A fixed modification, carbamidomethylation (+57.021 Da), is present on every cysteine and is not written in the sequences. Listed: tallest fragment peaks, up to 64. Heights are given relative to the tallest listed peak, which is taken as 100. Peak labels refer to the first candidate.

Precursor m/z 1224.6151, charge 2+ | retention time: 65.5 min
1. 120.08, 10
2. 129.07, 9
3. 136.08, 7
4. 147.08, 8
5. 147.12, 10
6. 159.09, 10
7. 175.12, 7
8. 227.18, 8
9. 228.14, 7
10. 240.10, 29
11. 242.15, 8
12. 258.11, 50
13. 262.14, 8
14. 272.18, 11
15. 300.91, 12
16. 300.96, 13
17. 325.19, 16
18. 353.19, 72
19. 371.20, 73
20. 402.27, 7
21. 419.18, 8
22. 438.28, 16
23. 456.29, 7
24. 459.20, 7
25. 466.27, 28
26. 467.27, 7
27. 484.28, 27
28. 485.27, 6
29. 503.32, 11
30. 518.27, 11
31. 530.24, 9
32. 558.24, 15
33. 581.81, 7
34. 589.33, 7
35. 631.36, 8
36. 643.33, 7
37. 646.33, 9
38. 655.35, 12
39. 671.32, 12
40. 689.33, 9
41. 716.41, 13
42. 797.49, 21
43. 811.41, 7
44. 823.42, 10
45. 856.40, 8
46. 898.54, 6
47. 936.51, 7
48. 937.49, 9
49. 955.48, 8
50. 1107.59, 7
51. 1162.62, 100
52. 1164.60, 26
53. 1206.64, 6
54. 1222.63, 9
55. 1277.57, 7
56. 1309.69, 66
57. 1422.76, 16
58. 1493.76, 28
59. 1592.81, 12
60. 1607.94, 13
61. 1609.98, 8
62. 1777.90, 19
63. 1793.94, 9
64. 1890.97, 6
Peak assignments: 147.12 [y1], 402.27 [y4], 503.32 [y5], 1107.59 [y11], 1222.63 [y12], 1493.76 [y15], 1592.81 [y16], 1777.90 [y19], 1890.97 [y20], 558.24 [b6], 671.32 [b7], 856.40 [b10], 955.48 [b11], 823.42 [y17-H2O^2], 937.49 [y20-NH3^2], 530.24 [a6], 159.09 [immonium W]
Candidate: ADGGWALGGAVGDVDMTGMAITALAK
Conf.: 0.90
Could also be: none in contention
Chemical formula: C105H170N28O35S2
Calculated monoisotopic mass: 2447.1825 Da
Error: +13.5 ppm
Backbone bonds with an ion: 9 of 25
Precursor neutral mass: 2447.216 Da
Residues the ladder does not order: A1-A6, G8-A10, G12-V14, M16-I21, A23-A25

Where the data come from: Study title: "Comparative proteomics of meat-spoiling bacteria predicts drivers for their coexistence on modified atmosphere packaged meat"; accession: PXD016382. Sample conditions: material: bacterial cells; medium: meat simulation medium; time: exponential growth phase. Proteins were digested with trypsin. Data were collected with HCD fragmentation on Q Exactive HF-X.